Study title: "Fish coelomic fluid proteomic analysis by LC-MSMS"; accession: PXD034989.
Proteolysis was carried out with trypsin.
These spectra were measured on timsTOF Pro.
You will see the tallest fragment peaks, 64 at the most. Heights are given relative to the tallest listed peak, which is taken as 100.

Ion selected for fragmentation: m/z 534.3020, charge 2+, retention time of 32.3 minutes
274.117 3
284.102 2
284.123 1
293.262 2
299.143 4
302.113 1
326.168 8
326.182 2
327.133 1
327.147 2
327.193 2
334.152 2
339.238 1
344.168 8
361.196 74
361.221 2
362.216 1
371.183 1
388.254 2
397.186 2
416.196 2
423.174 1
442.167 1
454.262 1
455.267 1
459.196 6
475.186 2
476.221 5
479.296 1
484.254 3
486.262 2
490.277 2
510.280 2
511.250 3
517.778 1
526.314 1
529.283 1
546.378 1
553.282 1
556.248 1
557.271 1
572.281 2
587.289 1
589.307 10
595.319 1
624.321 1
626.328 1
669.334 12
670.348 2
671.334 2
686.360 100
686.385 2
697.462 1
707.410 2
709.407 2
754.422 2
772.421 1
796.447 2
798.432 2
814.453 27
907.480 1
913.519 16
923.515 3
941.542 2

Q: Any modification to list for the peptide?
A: The answer is no.

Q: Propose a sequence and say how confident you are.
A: GPVKPLDWR (0.99)

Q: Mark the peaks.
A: 361.196 y2+, 476.221 y3+, 589.307 y4+, 686.360 y5+, 814.453 y6+, 913.519 y7+, 479.296 b5+, 707.410 b7+, 344.168 y2-NH3+, 459.196 y3-NH3+, 572.281 y4-NH3+, 669.334 y5-NH3+, 796.447 y6-H2O+, 274.117 internal DW-CO, 302.113 internal DW, 326.168 internal PLD, 339.238 internal KPL, 454.262 internal KPLD

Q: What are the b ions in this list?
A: b5 and b7.

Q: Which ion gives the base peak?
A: At m/z 686.360: y5+, corresponding to the last 5 residues (PLDWR), charge 1+.

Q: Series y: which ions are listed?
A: y2, y3, y4, y5, y6 and y7.